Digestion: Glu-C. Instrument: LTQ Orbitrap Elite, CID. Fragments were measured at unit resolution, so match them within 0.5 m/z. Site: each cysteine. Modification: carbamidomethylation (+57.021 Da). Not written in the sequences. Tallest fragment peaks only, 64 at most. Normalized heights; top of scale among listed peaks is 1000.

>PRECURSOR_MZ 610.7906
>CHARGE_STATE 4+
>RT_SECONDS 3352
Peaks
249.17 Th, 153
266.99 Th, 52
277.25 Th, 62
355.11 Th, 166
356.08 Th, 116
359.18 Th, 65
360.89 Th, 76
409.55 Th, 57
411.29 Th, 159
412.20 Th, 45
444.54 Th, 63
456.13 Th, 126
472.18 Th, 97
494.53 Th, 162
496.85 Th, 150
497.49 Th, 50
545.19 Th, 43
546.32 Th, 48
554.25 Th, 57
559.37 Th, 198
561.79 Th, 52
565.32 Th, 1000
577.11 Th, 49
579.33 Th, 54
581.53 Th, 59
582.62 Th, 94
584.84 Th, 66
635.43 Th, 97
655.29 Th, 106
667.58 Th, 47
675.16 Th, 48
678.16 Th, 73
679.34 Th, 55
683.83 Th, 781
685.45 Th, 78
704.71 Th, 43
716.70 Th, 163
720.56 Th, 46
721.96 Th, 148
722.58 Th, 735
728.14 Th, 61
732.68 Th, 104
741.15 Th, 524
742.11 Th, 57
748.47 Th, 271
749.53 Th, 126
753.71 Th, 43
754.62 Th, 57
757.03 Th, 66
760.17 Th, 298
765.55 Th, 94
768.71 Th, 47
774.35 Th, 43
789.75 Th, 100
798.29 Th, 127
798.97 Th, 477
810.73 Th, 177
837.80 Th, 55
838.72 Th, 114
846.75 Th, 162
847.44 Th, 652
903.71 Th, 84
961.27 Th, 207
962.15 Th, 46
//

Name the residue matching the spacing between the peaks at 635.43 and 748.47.
They sit 113.04 apart, and that matches leucine or isoleucine (L/I) (residue mass 113.08).

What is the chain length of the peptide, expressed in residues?
20 residues in total.

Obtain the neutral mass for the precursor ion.
2439.133 Da, found by subtracting 1.00728 from the m/z and multiplying the difference by 4.

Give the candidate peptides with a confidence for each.
#1 YLDKDIPDDGESRDNKRFQE, probability 0.99

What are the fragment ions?
565.32 is y14+++ | 683.83 is y11++ or y17+++ | 722.58 is b18+++ | 741.15 is y12++ | 748.47 is b6 | 961.27 is y16++ | 810.73 is b14++ | 846.75 is y14++ | 494.53 is y12+++ | 411.29 is y6++ | 249.17 is a2 | 798.29 is y13++ | 749.53 is b6 M+1 | 456.13 is y11+++ | 655.29 is y10++ | 635.43 is b5 | 903.71 is y15++ | 277.25 is b2 | 579.33 is y4

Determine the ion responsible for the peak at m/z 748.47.
The signal at m/z 748.47 is annotated b6: the first 6 residues (YLDKDI), charge 1+.

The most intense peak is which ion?
The signal at m/z 565.32 corresponds to y14+++, namely the last 14 residues (PDDGESRDNKRFQE), charge 3+.